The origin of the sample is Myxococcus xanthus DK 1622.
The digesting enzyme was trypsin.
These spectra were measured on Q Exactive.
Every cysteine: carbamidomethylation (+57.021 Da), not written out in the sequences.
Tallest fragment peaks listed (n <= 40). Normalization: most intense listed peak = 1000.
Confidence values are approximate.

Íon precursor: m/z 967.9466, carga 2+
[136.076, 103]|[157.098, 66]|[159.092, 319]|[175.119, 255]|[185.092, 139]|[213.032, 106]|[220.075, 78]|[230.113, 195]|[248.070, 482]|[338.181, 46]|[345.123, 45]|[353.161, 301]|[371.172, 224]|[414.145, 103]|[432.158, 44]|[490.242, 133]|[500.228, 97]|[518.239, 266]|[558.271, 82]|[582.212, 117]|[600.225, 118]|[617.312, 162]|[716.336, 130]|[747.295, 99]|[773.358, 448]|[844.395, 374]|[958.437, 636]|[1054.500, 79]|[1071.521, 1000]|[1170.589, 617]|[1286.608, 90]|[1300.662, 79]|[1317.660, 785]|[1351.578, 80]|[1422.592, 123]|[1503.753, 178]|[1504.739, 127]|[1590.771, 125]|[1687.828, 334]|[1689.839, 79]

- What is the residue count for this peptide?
  Residue count: 17.

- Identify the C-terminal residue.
  R = arginine.

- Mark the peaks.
  immonium Y at 136.076; internal-PS-CO at 157.098; immonium W at 159.092; y1 at 175.119; internal-PS at 185.092; a2 at 220.075; b2 at 248.070; y2 at 338.181; b3 at 345.123; internal-PSW-H2O at 353.161; internal-PSW at 371.172; b4-H2O at 414.145; b4 at 432.158; internal-PSWF at 518.239; y4 at 558.271; b5-H2O at 600.225; internal-PSWFV at 617.312; y6 at 716.336; b6-H2O at 747.295; y7 at 773.358; y8 at 844.395; y9 at 958.437; y10-NH3 at 1054.500; y10 at 1071.521; y11 at 1170.589; y12 at 1317.660; y14 at 1590.771; y15 at 1687.828

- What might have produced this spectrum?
  - SCPSWFVLNAGGTGYYR | 0.99

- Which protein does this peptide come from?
  Aminopeptidase (MXAN_1197, Q1DD17), residues 557 to 573.

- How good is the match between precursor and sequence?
  With a calculated m/z of 967.9463, the error comes to +0.3 ppm.